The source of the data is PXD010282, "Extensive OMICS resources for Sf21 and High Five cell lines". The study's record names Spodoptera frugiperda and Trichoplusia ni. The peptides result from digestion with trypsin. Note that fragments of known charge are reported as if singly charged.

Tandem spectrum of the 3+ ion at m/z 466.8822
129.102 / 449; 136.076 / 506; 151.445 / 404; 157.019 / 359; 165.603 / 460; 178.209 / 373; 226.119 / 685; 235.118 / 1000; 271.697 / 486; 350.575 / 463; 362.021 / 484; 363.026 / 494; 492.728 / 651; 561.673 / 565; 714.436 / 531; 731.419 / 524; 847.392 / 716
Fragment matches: y7 at 847.39 | y8++ +H at 492.73 | y1-H2O at 129.10
Peptide: ESTPHPNIDNM(+15.99)K
Match confidence: 60%
Alternatives: none